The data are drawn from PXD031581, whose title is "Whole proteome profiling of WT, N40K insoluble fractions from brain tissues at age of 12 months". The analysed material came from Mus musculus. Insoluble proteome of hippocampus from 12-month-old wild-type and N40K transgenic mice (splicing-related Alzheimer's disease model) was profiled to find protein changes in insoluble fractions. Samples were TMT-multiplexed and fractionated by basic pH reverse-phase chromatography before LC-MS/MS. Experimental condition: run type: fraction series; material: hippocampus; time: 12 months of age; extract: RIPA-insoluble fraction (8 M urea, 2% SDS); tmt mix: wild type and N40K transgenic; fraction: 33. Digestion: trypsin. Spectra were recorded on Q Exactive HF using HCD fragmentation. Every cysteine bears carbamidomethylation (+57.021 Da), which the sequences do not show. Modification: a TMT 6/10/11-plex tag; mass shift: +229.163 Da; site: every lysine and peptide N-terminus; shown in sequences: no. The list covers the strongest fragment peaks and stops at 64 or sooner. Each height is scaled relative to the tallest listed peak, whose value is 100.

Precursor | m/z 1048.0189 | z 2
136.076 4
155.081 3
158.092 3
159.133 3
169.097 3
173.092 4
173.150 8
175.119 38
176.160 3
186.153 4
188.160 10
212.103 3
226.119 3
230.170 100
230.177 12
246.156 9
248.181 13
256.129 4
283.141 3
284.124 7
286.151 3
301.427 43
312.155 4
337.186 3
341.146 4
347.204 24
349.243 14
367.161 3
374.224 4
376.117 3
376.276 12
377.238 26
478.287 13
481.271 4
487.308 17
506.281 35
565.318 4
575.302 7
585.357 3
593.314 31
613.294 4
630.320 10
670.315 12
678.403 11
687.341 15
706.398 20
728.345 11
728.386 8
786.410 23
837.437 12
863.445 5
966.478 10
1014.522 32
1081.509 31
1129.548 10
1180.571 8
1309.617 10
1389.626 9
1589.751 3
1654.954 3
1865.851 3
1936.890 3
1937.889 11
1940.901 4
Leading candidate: FESIMEDVEVGPGETAR
Estimated confidence: 99%
Modified residues: only the fixed ones
Elemental formula: C87[13C]4H144N21[15N]O32S
Bond coverage: 14 of 16
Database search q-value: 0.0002
Species: Mus musculus
Precursor neutral mass: 2094.023 Da
Order not fixed by the main ion series: P12-E14
What each peak is: int. GP 155.081, y1-NH3 158.092, int. TA 173.092, y1 175.119, int. GPG 212.103, intact tag 230.170, y2 246.156, int. PGE 284.124, int. GPGE 341.146, y3 347.204, a1 349.243, int. MED 376.117, b1 377.238, a2 478.287, b2 506.281, a3 565.318, b3-H2O 575.302, b3 593.314, y6-NH3 613.294, y6 630.320, y7-NH3 670.315, a4 678.403, y7 687.341, b4 706.398, y8 786.410, b5 837.437, b6 966.478, y10 1014.522, b7 1081.509, y11 1129.548, b8 1180.571, b9 1309.617, y13 1389.626, y15 1589.751